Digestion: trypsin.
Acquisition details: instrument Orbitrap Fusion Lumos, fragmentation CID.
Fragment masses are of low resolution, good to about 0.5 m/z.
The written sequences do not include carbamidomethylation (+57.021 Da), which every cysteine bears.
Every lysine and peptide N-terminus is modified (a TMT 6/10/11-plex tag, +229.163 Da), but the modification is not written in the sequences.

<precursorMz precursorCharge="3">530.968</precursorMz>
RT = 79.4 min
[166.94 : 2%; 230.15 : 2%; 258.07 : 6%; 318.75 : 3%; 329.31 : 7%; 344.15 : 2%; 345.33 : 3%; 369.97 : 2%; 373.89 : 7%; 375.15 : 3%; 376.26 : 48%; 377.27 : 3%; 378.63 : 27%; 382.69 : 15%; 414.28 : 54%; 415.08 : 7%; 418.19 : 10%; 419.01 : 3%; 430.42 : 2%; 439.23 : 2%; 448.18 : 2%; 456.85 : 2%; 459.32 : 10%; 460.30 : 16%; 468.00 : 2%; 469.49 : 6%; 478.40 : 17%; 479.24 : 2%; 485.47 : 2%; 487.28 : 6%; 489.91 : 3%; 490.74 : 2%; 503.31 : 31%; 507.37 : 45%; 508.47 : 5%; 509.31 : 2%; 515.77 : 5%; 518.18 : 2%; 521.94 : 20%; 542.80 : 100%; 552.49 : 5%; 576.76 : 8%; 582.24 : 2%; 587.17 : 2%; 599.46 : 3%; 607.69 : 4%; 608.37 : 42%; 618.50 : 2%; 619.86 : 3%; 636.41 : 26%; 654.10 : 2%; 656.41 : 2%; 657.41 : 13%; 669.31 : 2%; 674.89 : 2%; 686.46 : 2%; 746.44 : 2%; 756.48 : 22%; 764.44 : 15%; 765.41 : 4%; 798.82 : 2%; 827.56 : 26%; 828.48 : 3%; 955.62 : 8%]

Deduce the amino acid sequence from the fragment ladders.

The neutral mass is 1589.882 Da for the 3+ precursor at m/z 530.968.

Reading the y ions from the C-terminus, with water plus a proton (19.018) as the start:
y1 376.26: +357.24 = K(+229.16)
y2 507.37: +131.11 = M
y3 636.41: +129.04 = E
y4 764.44: +128.03 = Q
Last y ion to whole peptide (MH+): 826.45 = an unassigned stretch

In the b series, reading runs from the N-terminus and begins at a proton (1.007):
b1 345.33: +344.32 = D with the terminal +229.16
b ion 657.41: +312.08 = maybe R + R
b ion 756.48: +99.07 = V
b ion 827.56: +71.08 = A
b ion 955.62: +128.06 = Q
Subtracting water and the last b ion from MH+: 617.26 = an unassigned stretch

The steps fix D{312.08}VAQEMK, where a mass stands for residues that they leave open.

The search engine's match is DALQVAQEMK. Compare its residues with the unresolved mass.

Gap 312.08 -> ALQ (312.180)
Whole peptide: calculated 1589.885 Da, measured 1589.882.

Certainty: high
Assignments:
y1: 376.26
y2: 507.37
y3: 636.41
y3++: 318.75
y4: 764.44
y4++: 382.69
y5++: 418.19
b1: 345.33
b4: 657.41
b5: 756.48
b5++: 378.63
b6: 827.56
b6++: 414.28
b7: 955.62
b7++: 478.40
b8++: 542.80
b9++: 608.37
y4-H2O: 746.44
y1 13C: 377.27
y2 13C: 508.47
y4 13C: 765.41
b6 13C: 828.48